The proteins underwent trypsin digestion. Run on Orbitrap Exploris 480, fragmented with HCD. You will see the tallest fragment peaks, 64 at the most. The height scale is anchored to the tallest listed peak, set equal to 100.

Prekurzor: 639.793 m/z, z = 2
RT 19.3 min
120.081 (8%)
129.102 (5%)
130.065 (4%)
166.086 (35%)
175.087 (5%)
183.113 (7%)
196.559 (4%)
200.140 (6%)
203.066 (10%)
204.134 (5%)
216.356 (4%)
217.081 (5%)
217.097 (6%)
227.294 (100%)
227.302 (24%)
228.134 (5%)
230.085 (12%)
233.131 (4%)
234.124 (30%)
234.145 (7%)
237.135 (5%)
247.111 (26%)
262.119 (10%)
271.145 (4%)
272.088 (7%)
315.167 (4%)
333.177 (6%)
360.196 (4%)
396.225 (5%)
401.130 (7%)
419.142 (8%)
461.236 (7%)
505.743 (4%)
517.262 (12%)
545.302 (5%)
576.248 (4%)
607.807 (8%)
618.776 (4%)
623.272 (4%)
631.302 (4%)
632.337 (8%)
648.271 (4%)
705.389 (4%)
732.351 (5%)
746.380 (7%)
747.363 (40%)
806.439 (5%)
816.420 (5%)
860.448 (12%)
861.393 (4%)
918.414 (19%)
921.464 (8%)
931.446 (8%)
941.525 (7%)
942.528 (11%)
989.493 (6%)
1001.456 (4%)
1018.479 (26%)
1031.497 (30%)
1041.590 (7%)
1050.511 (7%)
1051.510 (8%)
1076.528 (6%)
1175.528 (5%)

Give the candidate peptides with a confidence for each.
* SDSELN(deam)SEVAAR (confidence 99%)

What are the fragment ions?
203.066 → b(2)
272.088 → b(3)-H2O
401.130 → b(4)-H2O
419.142 → b(4)
545.302 → y(5)
632.337 → y(6)
747.363 → y(7)
860.448 → y(8)
989.493 → y(9)
1076.528 → y(10)

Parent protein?
Plasma membrane ascorbate-dependent reductase CYBRD1 (CYBRD1, Q53TN4), residues 260 to 271.

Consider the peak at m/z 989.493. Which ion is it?
It is y(9) at m/z 989.493: the last 9 residues (ELNSEVAAR), charge 1+.

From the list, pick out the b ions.
b2 and b4.